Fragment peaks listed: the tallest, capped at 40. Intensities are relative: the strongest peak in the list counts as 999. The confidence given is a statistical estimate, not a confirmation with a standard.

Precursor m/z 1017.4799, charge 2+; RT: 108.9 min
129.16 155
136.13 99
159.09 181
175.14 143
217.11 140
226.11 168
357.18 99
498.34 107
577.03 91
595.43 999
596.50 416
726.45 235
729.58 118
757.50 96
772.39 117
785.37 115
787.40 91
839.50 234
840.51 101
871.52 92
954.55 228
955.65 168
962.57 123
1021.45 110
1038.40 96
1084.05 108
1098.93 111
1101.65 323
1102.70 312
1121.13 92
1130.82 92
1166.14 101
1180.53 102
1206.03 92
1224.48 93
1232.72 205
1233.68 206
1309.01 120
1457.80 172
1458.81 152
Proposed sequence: SEMDNPQMFDLMPPLLR
Confidence: 99%
Mods: none
Elemental formula: C88H140N22O27S3
Calculated monoisotopic mass: 2032.9420 Da
Mass error: +1.6 ppm
Cleavages seen: 10 of 16
Protein match: Mcf.2 transforming sequence (Mcf2, Q8BLE2)
Order not fixed by the main ion series: S1-E2, M3-N5, P6-Q7, P14-L16
Marked peaks:
175.14  y1
217.11  b2
498.34  y4
595.43  y5
596.50  y5 isotope
726.45  y6
729.58  y12++
785.37  b7-NH3
839.50  y7
840.51  y7 isotope
954.55  y8
955.65  y8 isotope
1101.65  y9
1232.72  y10
1457.80  y12
1458.81  y12 isotope

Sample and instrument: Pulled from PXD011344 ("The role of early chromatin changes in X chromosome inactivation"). The analysed material came from Mus musculus. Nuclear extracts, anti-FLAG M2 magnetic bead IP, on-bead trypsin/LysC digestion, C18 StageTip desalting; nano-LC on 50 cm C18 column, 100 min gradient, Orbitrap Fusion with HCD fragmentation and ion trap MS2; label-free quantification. The sample: strain: TX1072 female embryonic stem cell line or derived clone; material: embryonic stem cell nuclear extract; extract: anti-FLAG immunoprecipitation, on-bead digest. Proteolysis was carried out with trypsin. The mass spectrometer used was Orbitrap Fusion, with HCD as the fragmentation method. Low-resolution MS/MS; allow 0.5 m/z on fragment masses.